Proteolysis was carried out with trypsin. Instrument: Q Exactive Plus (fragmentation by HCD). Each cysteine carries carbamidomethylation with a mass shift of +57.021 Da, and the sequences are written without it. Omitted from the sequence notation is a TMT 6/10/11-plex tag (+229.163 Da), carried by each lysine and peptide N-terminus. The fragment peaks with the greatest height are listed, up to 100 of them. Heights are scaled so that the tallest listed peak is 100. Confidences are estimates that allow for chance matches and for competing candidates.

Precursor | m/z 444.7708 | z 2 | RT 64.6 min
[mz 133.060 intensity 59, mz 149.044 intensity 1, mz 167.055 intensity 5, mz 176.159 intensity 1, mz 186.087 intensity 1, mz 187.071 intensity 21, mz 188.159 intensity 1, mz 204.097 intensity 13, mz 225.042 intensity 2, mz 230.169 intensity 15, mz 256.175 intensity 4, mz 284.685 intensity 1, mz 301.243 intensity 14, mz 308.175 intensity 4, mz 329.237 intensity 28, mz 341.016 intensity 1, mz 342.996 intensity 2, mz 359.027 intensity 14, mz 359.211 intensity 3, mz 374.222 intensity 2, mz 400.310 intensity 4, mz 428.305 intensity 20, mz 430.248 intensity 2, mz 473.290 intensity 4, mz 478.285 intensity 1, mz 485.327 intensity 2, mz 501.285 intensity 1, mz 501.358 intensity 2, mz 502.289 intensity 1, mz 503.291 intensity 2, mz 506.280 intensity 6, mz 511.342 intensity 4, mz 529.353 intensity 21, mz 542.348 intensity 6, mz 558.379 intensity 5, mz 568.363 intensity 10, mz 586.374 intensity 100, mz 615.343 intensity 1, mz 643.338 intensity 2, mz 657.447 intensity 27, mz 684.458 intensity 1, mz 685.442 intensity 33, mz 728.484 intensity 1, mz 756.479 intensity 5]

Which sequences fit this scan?
VVTGVAN
Conf.: secure, 99%

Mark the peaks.
133.060: y1
186.087: y2-H2O
187.071: y2-NH3
204.097: y2
230.169: whole tag
301.243: a1
329.237: b1
400.310: a2
428.305: b2
501.358: a3
511.342: b3-H2O
529.353: b3
558.379: a4
568.363: b4-H2O
586.374: b4
657.447: a5
685.442: b5
728.484: a6
756.479: b6

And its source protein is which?
Hemoglobin fetal subunit beta (P02081, Bos taurus), residues 132 to 138.

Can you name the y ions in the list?
y1 and y2.

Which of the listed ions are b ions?
b1, b2, b3, b4, b5 and b6.

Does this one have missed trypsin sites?
No missed cleavages.